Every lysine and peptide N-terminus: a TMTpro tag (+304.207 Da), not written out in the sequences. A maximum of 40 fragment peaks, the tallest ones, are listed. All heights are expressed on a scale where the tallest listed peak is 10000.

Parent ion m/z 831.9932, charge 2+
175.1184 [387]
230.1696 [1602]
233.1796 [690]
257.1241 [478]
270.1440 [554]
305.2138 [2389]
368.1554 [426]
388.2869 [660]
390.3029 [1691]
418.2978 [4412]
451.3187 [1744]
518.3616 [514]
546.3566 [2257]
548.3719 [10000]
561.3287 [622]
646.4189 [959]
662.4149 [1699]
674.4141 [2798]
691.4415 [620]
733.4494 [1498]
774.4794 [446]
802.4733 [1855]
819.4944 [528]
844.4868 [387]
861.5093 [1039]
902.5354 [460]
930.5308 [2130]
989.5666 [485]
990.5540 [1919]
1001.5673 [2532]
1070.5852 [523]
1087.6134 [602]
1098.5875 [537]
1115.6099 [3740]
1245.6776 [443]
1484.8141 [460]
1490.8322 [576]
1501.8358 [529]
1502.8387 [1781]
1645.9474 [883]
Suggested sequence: LQQQQANPK
Confidence: 99%
Calculated monoisotopic mass: 1661.9710 Da
Precursor mass error: +0.5 ppm
Explained intensity: 78%
Protein's organism: Mus musculus
Matched peaks: internal-QQ at 257.1241, intact tag at 305.2138, a1 at 390.3029, b1 at 418.2978, y1 at 451.3187, a2 at 518.3616, b2 at 546.3566, y2 at 548.3719, a3 at 646.4189, y3 at 662.4149, b3 at 674.4141, y4 at 733.4494, a4 at 774.4794, b4 at 802.4733, y5-NH3 at 844.4868, y5 at 861.5093, a5 at 902.5354, b5 at 930.5308, y6 at 989.5666, b6 at 1001.5673, a7 at 1087.6134, b7-NH3 at 1098.5875, b7 at 1115.6099, y8 at 1245.6776

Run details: The sample derives from Mus musculus. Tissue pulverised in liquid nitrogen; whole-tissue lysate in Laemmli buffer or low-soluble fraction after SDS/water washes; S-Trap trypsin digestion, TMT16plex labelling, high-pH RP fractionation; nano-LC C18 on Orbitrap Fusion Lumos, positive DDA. Conditions of this sample: strain: C57BL/6J; genotype: wild type; mixed in run: ages 6, 15, 24 and 30 months. Digestion of the proteins employed trypsin. Which instrument? Orbitrap Fusion Lumos.